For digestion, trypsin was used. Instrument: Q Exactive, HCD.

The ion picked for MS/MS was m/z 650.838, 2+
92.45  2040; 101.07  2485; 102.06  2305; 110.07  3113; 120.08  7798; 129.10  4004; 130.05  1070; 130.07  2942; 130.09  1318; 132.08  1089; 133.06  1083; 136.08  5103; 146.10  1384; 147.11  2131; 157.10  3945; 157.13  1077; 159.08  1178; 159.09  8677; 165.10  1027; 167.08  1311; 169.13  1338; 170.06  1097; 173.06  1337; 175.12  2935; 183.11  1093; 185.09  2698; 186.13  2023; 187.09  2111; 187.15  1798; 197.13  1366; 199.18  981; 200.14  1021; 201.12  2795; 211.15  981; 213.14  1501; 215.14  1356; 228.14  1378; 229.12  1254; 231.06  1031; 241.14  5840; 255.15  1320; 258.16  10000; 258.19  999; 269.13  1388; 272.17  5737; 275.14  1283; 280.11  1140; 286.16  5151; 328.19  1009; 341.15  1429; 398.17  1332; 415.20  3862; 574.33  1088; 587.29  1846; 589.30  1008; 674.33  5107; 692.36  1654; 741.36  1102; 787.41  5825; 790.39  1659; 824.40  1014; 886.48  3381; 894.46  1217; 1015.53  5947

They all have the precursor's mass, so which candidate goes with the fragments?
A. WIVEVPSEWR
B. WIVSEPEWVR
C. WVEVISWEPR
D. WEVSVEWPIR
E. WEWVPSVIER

The answer is C, WVEVISWEPR.

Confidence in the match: 0.99
Matched peaks: 175.12 (y1+); 272.17 (y2+); 587.29 (y4+); 674.33 (y5+); 787.41 (y6+); 886.48 (y7+); 1015.53 (y8+); 286.16 (b2+); 415.20 (b3+); 255.15 (y2-NH3+); 258.16 (a2+); 102.06 (imm. E); 159.09 (imm. W)